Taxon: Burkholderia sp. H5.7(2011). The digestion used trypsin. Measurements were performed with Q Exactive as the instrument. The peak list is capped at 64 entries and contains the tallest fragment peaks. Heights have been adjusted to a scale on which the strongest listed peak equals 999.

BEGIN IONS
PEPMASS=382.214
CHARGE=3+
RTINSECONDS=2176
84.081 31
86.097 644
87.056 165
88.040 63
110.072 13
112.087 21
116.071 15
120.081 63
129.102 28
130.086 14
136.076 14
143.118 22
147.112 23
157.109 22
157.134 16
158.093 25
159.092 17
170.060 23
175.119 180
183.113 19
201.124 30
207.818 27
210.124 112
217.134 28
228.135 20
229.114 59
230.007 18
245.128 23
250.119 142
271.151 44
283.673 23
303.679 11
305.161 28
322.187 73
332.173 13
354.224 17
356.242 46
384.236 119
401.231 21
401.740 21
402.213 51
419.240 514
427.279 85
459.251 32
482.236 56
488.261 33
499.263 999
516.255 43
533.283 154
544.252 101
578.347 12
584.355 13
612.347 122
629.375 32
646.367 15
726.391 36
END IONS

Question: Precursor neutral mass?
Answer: With 1.00728 as the proton mass, (m/z − 1.00728) × 3 = 1143.620 Da.

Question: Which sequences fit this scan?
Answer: RGGLDINPFR (confidence 99%)

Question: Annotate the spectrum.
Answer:
86.097: L/I immonium
87.056: N immonium
88.040: D immonium
112.087: R-17 immonium
120.081: F immonium
157.109: y1-18
158.093: y1-17
175.119: y1
210.124: y3^2
217.134: int(PF-28)
228.135: int(IN)
245.128: int(PF)
271.151: b3
305.161: y2-17
322.187: y2
356.242: a4
384.236: b4
401.231: y3-18
402.213: y3-17
419.240: y3
482.236: b5-17
499.263: b5
516.255: y4-17
533.283: y4
584.355: a6
612.347: b6
646.367: y5
726.391: b7

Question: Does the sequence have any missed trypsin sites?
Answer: Number missed: 1, directly after R1.

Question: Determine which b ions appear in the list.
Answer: b3, b4, b5, b6 and b7.

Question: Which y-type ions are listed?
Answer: y1, y2, y3, y4 and y5.